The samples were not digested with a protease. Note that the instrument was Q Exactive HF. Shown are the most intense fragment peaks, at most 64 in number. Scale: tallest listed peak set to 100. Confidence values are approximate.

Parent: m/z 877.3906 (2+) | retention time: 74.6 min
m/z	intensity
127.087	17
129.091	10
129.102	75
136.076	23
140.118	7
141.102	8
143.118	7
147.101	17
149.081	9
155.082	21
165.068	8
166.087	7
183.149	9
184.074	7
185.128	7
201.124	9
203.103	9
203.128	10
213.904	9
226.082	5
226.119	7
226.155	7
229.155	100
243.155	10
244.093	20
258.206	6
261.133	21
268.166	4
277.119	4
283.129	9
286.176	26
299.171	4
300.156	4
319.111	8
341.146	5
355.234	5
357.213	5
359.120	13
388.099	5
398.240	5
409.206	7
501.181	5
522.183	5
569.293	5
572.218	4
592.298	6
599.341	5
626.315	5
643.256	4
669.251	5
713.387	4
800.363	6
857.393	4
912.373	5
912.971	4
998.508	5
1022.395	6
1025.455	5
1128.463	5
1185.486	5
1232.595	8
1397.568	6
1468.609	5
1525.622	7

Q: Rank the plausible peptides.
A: NEDYFKDLCGPDAGPI
Confidence in the match: 0.99

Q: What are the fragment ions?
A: 136.076 immonium Y; 226.082 b2-H2O; 226.119 int. AGP; 229.155 y2; 244.093 b2; 268.166 y3-H2O; 286.176 y3; 341.146 int. GPDA; 357.213 y4; 359.120 b3; 522.183 b4; 569.293 y6; 626.315 y7; 669.251 b5; 912.373 b7; 1025.455 b8; 1128.463 b9; 1185.486 b10; 1232.595 y12; 1397.568 b12; 1468.609 b13; 1525.622 b14

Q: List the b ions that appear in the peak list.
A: b2, b3, b4, b5, b7, b8, b9, b10, b12, b13 and b14.

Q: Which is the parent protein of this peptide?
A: Equilibrative nucleobase transporter 1 (SLC43A3, Q8NBI5, Homo sapiens), residues 39 to 54.

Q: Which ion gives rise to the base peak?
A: The annotation at m/z 229.155 is y2, which stands for the last 2 residues (PI), charge 1+.

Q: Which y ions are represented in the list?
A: y2, y3, y4, y6, y7 and y12.